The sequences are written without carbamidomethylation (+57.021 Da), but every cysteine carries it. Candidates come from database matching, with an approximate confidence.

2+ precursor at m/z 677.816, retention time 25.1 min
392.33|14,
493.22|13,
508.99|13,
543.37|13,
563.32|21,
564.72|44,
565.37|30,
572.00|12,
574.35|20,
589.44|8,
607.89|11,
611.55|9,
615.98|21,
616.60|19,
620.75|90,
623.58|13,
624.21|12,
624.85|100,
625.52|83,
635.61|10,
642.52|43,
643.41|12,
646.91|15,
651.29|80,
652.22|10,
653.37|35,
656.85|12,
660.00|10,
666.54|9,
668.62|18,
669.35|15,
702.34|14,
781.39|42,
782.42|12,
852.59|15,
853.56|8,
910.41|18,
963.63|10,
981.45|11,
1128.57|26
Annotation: {"y3": 392.33, "y4": 493.22, "y10++": 564.72, "b5": 574.35, "y5": 653.37, "b7": 702.34, "y7": 781.39, "y7 isotope": 782.42, "y8": 910.41, "b9": 963.63, "y9": 981.45, "y10": 1128.57}
First choice: LIFAEGACTGCR
Probability correct: 99%
Competing matches: none
PTMs: only the fixed ones; Explained intensity: 27%; Bond coverage: 7 of 11; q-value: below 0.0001; Residues the ladder does not order: G6-A7, G10-R12

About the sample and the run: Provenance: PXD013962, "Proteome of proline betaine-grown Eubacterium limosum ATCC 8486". The sample was sourced from Eubacterium limosum. The proteins underwent trypsin digestion. The peptides were measured on Orbitrap Fusion. Fragment m/z values are accurate only to about 0.5.